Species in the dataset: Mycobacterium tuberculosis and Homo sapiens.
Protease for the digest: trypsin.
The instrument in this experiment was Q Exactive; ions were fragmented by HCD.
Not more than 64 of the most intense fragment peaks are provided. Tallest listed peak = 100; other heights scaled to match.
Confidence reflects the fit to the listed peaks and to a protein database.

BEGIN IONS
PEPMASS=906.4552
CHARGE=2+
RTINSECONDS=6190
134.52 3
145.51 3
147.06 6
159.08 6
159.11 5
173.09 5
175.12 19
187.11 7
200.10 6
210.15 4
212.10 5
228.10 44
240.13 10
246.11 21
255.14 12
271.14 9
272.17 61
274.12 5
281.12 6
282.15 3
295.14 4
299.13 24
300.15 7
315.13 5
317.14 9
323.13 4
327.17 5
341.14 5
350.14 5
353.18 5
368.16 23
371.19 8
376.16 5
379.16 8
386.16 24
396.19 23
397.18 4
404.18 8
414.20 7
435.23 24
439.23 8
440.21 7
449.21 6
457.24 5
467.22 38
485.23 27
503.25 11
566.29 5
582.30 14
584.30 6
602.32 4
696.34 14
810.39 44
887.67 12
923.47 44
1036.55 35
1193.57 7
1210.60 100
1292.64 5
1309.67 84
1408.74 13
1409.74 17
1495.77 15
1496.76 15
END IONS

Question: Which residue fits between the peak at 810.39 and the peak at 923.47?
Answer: The interval measures 113.08 and matches leucine or isoleucine (L/I), residue mass 113.08.

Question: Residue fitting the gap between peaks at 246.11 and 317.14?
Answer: The gap comes to 71.03. The residue that fits is alanine (A), residue mass 71.04.

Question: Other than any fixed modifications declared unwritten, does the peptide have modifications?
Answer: Yes, report propionamide on C8.

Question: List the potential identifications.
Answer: {"SGTASVVC[Propionamide]LLNNFYPR": 0.90}

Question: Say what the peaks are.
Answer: 159.08 -> internal-GT, 159.11 -> internal-SV-28, 173.09 -> internal-TA, 175.12 -> y(1), 187.11 -> internal-SV, 228.10 -> b(3)-18, 246.11 -> b(3), 255.14 -> y(2)-17, 272.17 -> y(2), 274.12 -> internal-VC[Propionamide], 299.13 -> b(4)-18, 317.14 -> b(4), 376.16 -> internal-NNF, 386.16 -> b(5)-18, 404.18 -> b(5), 435.23 -> y(3), 485.23 -> b(6)-18, 582.30 -> y(4), 584.30 -> b(7)-18, 602.32 -> b(7), 696.34 -> y(5), 810.39 -> y(6), 923.47 -> y(7), 1036.55 -> y(8), 1193.57 -> y(9)-17, 1210.60 -> y(9), 1292.64 -> y(10)-17, 1309.67 -> y(10), 1408.74 -> y(11), 1409.74 -> y(11) isotope, 1495.77 -> y(12), 1496.76 -> y(12) isotope

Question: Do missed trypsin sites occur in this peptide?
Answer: No site was missed.

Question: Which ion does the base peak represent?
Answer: What appears at m/z 1210.60 is y(9), namely the last 9 residues (CLLNNFYPR), charge 1+.